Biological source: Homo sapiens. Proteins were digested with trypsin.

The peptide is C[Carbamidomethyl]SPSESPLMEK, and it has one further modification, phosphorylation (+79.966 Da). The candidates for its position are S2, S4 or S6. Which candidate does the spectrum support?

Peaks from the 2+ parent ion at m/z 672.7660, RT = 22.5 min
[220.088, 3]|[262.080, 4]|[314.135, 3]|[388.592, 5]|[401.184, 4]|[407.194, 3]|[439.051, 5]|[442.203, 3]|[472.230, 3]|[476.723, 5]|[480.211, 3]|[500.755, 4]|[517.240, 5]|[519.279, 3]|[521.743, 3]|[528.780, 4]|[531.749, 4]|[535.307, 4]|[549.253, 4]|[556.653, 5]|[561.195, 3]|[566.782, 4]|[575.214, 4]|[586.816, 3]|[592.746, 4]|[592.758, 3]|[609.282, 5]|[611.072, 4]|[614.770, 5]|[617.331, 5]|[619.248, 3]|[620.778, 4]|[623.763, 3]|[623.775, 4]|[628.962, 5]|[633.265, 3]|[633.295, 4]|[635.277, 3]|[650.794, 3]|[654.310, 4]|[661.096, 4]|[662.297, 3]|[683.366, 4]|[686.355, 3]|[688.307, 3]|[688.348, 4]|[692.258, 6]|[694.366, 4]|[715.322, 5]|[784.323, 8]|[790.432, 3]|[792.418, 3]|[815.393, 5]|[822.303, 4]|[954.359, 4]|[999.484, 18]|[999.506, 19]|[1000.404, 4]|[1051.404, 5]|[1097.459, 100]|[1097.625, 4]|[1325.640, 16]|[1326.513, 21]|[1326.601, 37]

Localized to S6: C[Carbamidomethyl]SPSES[Phospho]PLMEK. A fit to b5 at 561.195 and y6 at 784.323 is obtained with S6 and not with S4. S6, not S2, is consistent with y6 at 784.323, y8 at 1000.404 and y9 at 1097.459.

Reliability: confident, 99%
Peak annotations: 314.14 (internal PSE), 407.19 (y3), 561.20 (b5), 592.75 (y10^2), 617.33 (y5), 623.78 (precursor-H3PO4^2), 686.36 (y6-H3PO4), 784.32 (y6), 815.39 (y7-H3PO4), 999.48 (y9-H3PO4), 1000.40 (y8), 1097.46 (y9)